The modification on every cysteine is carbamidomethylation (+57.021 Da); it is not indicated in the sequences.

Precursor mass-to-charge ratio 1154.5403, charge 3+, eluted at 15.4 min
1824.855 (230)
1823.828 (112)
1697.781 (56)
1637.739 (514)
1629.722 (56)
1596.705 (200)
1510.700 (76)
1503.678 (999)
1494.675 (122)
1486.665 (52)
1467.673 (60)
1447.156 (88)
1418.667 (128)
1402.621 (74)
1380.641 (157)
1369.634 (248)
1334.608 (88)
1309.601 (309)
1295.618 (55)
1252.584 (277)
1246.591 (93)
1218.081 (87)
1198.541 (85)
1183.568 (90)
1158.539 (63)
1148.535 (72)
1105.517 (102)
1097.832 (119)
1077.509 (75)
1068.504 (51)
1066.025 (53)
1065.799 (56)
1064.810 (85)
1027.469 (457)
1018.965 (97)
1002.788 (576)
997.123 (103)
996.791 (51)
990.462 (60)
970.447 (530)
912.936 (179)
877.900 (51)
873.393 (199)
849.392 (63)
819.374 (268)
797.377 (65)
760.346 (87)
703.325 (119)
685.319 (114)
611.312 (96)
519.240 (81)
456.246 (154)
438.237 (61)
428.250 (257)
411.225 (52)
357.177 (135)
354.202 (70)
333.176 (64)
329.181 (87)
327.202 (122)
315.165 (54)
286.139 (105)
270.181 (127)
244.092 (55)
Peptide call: GLVGEP(ox)GPAGSKGESGNKGEP(ox)GSAGPQGPP(ox)GPSGEEGK (favoured)
Precursor neutral mass: 3460.599 Da
Assigned peaks:
y3: 333.18
y5: 519.24
y7: 703.33
y8: 760.35
y9: 873.39
y10: 970.45
y11: 1027.47
y13: 1252.58
y14: 1309.60
y15: 1380.64
y16: 1467.67
y18: 1637.74
y18^2: 819.37
y26^2: 1198.54
y29^2: 1334.61
y31^2: 1418.67
y32^2: 1447.16
y33^2: 1503.68
y35^2: 1596.71
y35^3: 1064.81
y36^3: 1097.83
b3: 270.18
b4: 327.20
b5: 456.25
b17: 1510.70
b20: 1824.86
b20^2: 912.94
b25^2: 1105.52
b27^2: 1218.08
b28^2: 1246.59
b36^2: 1629.72
y3-18: 315.17
y7-18: 685.32
y33-18^2: 1494.68
b5-18: 438.24
b24-17^2: 1068.50
a5: 428.25
p-18^3: 1148.54
int VGE: 286.14

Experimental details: Species of origin: Homo sapiens. Sample details: material: dermis (de-epithelialized skin); extract: 4 M guanidine hydrochloride (integral ECM fraction). enzyme=trypsin. Acquisition instrument: Q Exactive.